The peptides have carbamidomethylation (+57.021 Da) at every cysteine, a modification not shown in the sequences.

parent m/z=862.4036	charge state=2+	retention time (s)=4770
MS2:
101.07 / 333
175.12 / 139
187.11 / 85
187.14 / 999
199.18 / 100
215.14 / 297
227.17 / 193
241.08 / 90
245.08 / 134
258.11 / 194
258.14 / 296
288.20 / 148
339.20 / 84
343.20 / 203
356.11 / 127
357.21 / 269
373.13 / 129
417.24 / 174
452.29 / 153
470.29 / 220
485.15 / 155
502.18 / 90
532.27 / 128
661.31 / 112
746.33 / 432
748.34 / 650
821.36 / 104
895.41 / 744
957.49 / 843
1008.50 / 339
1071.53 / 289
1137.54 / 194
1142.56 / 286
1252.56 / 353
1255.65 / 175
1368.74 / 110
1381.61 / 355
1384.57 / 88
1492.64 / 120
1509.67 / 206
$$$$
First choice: TIQEDELFSEDELR (almost certain, 99%)
Calculated monoisotopic mass: 1722.7948 Da; Matched intensity: 64%; Protein match: Uncharacterized protein (AXG93_2841s1000, A0A176WR28); Protein positions: 631-644; Taxon: Marchantia polymorpha; Residues whose order the peaks leave open: T1-I2
Assignments:
* 175.12 = y1
* 288.20 = y2
* 417.24 = y3
* 532.27 = y4
* 661.31 = y5
* 748.34 = y6
* 895.41 = y7
* 1008.50 = y8
* 1137.54 = y9
* 1252.56 = y10
* 1381.61 = y11
* 1509.67 = y12
* 215.14 = b2
* 343.20 = b3
* 1492.64 = y12-NH3
* 746.33 = y12-H2O(2+)
* 187.14 = a2
* 245.08 = internal ED
* 258.11 = internal QE
* 373.13 = internal QED
* 502.18 = internal QEDE
* 101.07 = imm. Q
Further peaks fit a co-eluting peptide: SVAVLIANPPELSSEAK, charge 2, m/z 862.97; its peaks: b2 187.11, b3 258.14, b4 357.21, b5 470.29, y9 957.49, y10 1071.53, y11 1142.56, y12 1255.65, y13 1368.74

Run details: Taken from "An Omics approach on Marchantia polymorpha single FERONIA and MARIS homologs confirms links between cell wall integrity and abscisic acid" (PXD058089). The origin of the sample is Marchantia polymorpha. Recorded for this sample: run type: fraction series; material: thallus with rhizoids; pooled conditions: Tak-1, Tak-2, Mpfer-1, Mpmri-1; extract: strong cation exchange fractionation; fraction: SCX fraction 5. Proteins were cut into peptides with trypsin. Mass spectrometer Q Exactive Plus, fragmentation HCD.